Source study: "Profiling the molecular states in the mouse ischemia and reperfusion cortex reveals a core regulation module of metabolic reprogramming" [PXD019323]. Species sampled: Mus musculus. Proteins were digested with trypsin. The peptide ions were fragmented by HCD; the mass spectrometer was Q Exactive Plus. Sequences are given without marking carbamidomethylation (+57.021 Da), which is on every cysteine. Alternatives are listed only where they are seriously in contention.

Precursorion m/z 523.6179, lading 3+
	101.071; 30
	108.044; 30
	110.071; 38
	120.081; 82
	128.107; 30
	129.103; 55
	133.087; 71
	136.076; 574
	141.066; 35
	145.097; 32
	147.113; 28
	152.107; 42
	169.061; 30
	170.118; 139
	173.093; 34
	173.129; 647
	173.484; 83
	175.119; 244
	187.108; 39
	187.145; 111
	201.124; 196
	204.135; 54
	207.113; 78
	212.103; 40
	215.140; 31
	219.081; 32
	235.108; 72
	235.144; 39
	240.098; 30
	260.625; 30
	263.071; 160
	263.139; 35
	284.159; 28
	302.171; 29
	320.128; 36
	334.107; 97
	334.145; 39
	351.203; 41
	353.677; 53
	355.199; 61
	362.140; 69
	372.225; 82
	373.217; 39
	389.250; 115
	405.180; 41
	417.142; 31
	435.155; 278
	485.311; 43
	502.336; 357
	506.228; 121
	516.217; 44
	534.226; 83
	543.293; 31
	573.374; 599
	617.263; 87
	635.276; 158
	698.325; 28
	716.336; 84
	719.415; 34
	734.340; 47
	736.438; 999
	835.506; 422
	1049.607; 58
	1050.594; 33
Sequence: TVTAM(ox)DVVYALK(hib)R
Match probability: 0.90
Modifications: oxidation on M5 and hydroxyisobutyrylation on K12
Molecular formula: C69H117N17O22S
Theoretical neutral mass: 1567.8280 Da
Intensity explained: 78%
Backbone bonds with an ion: 10 of 12
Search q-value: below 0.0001
Precursor neutral mass: 1567.832 Da
Order not shown by the fragments: T1-V2, A4-M5
Identified fragments: immonium Y 136.076, internal TA-CO 145.097, internal TA 173.093, a(2) 173.129, y(1) 175.119, b(2) 201.124, internal YA-CO 207.113, internal AM(ox) 219.081, internal YA 235.108, internal VY-CO 235.144, internal M(ox)D 263.071, internal VY 263.139, b(3)-H2O 284.159, b(3) 302.171, internal TAM(ox) 320.128, internal AM(ox)D 334.107, b(4)-H2O 355.199, internal M(ox)DV 362.140, y(2)-NH3 372.225, y(2) 389.250, internal TAM(ox)D 435.155, y(3)-NH3 485.311, y(3) 502.336, y(4) 573.374, b(6)-H2O 617.263, b(6) 635.276, b(7)-H2O 716.336, y(5)-NH3 719.415, b(7) 734.340, y(5) 736.438, y(6) 835.506, y(8) 1049.607